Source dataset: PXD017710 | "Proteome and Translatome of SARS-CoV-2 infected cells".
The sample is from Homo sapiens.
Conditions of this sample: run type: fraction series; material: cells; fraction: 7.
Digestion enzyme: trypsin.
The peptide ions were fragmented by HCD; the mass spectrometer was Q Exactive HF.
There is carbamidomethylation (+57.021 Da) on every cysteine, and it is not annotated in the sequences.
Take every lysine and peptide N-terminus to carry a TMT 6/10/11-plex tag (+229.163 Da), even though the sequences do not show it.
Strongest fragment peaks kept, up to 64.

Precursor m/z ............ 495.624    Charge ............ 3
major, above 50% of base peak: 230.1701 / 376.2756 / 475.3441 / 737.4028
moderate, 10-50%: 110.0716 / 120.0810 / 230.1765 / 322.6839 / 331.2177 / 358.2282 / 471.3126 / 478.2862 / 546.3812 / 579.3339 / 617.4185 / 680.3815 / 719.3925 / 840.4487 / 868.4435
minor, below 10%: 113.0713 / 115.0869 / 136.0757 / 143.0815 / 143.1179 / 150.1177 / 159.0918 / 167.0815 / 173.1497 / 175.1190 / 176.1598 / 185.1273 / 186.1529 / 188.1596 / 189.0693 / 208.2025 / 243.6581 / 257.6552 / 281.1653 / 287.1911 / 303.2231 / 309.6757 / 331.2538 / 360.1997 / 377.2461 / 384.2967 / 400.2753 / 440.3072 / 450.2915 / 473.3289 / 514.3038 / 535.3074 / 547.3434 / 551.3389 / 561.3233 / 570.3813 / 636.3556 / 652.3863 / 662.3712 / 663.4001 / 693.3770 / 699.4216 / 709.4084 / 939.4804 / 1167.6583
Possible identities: {"TFTTGMAAVK": "very strong"}
Calculated monoisotopic mass: 1483.8474 Da
Matched intensity: 67%
Bond coverage: 9 of 9
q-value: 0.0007
Precursor neutral mass: 1483.850 Da
Interpreted peaks: y1 376.2756, b5 737.4028, tag ion 230.1701, y2 475.3441, y3 546.3812, b2 478.2862, b6 868.4435, b1 331.2177, b4 680.3815, imm(F) 120.0810, y4 617.4185, b3 579.3339, b5-H2O 719.3925, a6 840.4487, b3-H2O 561.3233, b4-H2O 662.3712, internal-AA-CO 115.0869, b7 939.4804, a5 709.4084, a2 450.2915, a1 303.2231, a4 652.3863, internal-AA 143.0815, a3 551.3389, internal-GM 189.0693